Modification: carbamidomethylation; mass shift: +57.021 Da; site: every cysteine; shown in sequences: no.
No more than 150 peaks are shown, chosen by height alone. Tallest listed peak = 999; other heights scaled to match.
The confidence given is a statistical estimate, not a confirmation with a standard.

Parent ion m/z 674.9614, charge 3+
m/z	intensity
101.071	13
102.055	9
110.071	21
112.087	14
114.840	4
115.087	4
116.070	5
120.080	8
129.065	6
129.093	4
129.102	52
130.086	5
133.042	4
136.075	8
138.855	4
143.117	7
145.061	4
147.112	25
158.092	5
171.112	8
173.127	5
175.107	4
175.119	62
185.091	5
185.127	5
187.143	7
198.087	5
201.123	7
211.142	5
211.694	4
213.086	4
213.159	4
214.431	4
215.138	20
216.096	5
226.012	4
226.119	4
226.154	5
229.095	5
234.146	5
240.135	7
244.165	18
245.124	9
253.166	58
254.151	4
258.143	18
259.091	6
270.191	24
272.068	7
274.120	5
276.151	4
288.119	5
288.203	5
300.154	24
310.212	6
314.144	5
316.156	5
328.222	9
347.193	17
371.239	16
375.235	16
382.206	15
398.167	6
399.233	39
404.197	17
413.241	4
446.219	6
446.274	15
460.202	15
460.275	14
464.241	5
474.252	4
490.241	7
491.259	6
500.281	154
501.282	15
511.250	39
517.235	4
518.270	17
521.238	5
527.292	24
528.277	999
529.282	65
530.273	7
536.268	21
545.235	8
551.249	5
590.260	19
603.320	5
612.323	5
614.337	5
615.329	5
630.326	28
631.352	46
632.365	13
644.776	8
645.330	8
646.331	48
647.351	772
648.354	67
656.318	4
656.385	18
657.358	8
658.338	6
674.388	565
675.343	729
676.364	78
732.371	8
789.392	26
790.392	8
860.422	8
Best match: KCLGADCENDAGSLQCPK (tentative)
Fragment annotation:
  129.10 y1-H2O
  789.39 y7
  147.11 y1
  244.17 y2
  404.20 y3
  101.07 Q immonium
  102.06 E immonium
  860.42 y8
  790.39 y7 M+1
  732.37 y6
  645.33 y5
  530.27 b5
  314.14 b6-H2O²⁺
  226.15 y2-H2O
  130.09 y1-NH3
  133.04 C(cam) immonium

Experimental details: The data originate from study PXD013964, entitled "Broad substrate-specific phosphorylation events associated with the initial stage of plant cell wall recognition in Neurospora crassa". Sample species: Neurospora crassa. Experimental condition: strain: FGSC 2489; genotype: wild type; medium: Vogel's salts, pre-grown on 2% sucrose; treatment: glucomannodextrins; dose: 2 mM; time: 2 minute. Proteolytic enzyme: trypsin. Instrument | Q Exactive.